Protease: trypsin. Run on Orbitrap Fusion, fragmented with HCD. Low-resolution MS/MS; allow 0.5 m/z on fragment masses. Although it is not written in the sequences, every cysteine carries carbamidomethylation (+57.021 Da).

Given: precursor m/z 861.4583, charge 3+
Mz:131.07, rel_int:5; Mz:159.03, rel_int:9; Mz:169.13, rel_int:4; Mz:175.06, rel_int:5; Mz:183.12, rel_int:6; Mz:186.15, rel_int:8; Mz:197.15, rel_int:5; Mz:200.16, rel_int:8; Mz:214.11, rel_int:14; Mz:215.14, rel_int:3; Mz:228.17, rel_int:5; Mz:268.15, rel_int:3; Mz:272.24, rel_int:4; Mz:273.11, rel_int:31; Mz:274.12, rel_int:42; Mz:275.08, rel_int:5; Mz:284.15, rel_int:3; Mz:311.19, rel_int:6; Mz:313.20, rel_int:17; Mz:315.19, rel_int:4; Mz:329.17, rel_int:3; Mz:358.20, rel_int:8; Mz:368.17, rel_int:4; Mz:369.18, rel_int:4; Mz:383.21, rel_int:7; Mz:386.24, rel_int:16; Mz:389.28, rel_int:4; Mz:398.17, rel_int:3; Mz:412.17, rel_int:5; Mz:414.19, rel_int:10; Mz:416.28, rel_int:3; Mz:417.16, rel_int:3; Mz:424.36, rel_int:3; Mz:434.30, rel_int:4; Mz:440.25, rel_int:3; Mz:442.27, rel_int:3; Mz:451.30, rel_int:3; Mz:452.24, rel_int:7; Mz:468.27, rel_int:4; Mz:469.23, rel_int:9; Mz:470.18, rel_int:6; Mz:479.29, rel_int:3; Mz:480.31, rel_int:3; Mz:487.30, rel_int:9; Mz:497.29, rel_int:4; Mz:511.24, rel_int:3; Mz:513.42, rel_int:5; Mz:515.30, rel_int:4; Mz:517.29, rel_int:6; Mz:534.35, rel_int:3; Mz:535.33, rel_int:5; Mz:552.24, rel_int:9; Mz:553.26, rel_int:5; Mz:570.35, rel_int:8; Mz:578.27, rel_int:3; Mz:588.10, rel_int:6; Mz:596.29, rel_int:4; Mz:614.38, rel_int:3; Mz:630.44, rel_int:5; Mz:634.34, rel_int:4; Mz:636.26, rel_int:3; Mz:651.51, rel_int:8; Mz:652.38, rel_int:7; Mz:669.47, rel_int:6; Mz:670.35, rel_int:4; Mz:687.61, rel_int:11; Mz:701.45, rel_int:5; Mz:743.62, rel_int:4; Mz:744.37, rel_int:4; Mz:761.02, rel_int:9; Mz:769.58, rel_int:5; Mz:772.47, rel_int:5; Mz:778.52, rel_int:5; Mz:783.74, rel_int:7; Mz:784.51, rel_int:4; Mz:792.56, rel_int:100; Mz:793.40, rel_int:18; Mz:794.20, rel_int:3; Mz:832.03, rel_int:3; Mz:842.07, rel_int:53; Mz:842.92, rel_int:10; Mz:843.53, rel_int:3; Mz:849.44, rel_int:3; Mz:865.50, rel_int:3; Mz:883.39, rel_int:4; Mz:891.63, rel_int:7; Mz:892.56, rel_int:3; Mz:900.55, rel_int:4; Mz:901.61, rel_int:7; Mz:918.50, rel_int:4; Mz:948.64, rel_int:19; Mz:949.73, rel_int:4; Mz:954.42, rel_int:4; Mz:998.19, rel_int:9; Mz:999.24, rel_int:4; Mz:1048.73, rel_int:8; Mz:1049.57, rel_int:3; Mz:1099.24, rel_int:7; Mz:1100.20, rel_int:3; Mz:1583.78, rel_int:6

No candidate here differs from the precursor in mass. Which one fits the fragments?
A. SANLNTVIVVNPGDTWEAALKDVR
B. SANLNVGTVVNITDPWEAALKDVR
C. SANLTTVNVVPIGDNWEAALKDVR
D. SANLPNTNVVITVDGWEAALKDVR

Candidate C.

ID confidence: 0.99
Peak identities:
m/z 792.56: y14 2+
m/z 842.07: y15 2+
m/z 274.12: y2
m/z 273.11: b3
m/z 948.64: y17 2+
m/z 386.24: b4
m/z 687.61: y12 2+
m/z 487.30: b5
m/z 469.23: b5-H2O
m/z 998.19: y18 2+
m/z 358.20: a4
m/z 186.15: y3-H2O 2+
m/z 570.35: b6-H2O
m/z 1048.73: y19 2+
m/z 1099.24: y20 2+
m/z 901.61: y8
m/z 891.63: y16 2+
m/z 1583.78: y14
m/z 517.29: y4
m/z 175.06: y1
m/z 131.07: a2
m/z 630.44: y5
m/z 772.47: y7
m/z 701.45: y6
m/z 389.28: y3
m/z 369.18: b4-NH3
m/z 368.17: b4-H2O
m/z 900.55: b9